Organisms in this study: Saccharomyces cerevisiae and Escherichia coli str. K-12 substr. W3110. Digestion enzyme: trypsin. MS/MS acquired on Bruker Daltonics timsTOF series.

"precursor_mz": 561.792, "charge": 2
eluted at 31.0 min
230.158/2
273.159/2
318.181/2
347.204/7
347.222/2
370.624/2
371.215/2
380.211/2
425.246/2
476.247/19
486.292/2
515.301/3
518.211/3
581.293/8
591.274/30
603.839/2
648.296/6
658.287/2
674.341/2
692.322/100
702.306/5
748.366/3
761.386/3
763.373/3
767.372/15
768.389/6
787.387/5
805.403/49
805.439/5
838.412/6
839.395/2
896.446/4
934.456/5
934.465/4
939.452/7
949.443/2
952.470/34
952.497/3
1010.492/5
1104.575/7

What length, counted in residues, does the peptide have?
10 residues long.

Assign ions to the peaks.
318.181 [b3]; 347.204 [y3]; 476.247 [y4]; 591.274 [y5]; 692.322 [y6]; 805.403 [y7]; 934.465 [y8-H2O]; 952.470 [y8]

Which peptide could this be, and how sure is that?
GLFLTDETAR
Certainty: 99%
Could also be: nothing close

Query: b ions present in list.
b3.

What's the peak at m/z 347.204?
The ion y3 accounts for m/z 347.204: the last 3 residues (TAR), charge 1+.

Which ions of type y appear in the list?
y3, y4, y5, y6, y7 and y8.

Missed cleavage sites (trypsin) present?
No missed cleavages.